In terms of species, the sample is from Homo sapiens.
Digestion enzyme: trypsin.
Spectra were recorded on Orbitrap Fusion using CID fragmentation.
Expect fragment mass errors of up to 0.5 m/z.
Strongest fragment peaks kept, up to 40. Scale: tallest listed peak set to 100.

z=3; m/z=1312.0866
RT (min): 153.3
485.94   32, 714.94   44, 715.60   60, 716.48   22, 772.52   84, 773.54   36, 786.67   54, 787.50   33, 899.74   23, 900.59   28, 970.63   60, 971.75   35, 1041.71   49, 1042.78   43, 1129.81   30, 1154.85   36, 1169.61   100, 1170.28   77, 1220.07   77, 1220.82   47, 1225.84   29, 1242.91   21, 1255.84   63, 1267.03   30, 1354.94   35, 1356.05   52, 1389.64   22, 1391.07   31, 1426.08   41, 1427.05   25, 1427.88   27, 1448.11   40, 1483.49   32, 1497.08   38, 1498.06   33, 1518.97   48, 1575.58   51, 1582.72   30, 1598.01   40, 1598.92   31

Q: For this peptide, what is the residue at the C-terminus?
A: Lysine (K)

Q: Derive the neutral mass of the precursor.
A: 3933.238 Da [(m/z − 1.00728) × 3].

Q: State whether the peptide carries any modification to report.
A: Yep: a TMT 6/10/11-plex tag on the N-terminus, a TMT 6/10/11-plex tag on K27 and a TMT 6/10/11-plex tag on K31.

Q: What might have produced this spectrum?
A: [TMT6plex]-TISALAIAALAEAATPYGIESFDSVLK[TMT6plex]PLWK[TMT6plex] - 0.99

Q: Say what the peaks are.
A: 715.60 b5; 716.48 b5 iso1; 772.52 y4; 773.54 y4 iso1; 786.67 b6; 787.50 b6 iso1; 899.74 b7; 970.63 b8; 971.75 b8 iso1; 1041.71 b9; 1129.81 y5; 1154.85 b10; 1169.61 y16(2+); 1220.07 y17(2+); 1225.84 b11; 1242.91 y6; 1354.94 b12; 1391.07 y21(2+); 1426.08 b13; 1427.05 b13 iso1; 1497.08 b14; 1498.06 b14 iso1; 1598.01 b15; 1598.92 b15 iso1

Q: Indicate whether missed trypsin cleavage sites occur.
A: There are none.